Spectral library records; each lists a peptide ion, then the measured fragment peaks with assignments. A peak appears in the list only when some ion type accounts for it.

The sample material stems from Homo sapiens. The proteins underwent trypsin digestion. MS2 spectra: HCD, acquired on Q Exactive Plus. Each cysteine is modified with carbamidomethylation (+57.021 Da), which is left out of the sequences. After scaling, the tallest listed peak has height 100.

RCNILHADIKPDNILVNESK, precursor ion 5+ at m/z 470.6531
110.071:63 immonium H
129.102:99 y1-H2O
130.087:35 y1-NH3
147.113:41 y1
234.145:49 y2
345.179:19 y3-H2O
397.708:30 b6^2+
477.231:89 y4
490.741:35 b8^2+
491.241:36 b8^2+ M+1
516.596:38 b13^3+
547.277:27 b9^2+
554.293:53 b14^3+
554.625:59 b14^3+ M+1
576.295:100 y5
657.355:20 b5
689.384:26 y6
717.374:44 b12^2+
774.392:25 b13^2+
Estimated probability: 99%

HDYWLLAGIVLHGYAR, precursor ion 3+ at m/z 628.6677
110.071:100 immonium H
129.067:26 int(AG)
136.076:38 immonium Y
159.092:46 immonium W
175.119:28 y1
253.094:42 b2
300.174:29 int(WL)
466.242:35 y4
603.298:63 y5
715.322:45 b5
716.391:50 y6
815.451:57 y7
Estimated probability: 99%

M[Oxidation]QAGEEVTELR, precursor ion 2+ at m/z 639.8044
175.119:25 y1
212.104:14 b2-CH4SO
259.074:16 b2-NH3
276.102:47 b2
283.142:10 b3-CH4SO
288.205:17 y2
347.137:29 b3
518.293:24 y4
607.804:10 precursor-CH4SO^2+
617.363:28 y5
746.407:36 y6
875.447:17 y7
932.471:89 y8
1003.505:100 y9
Estimated probability: 99%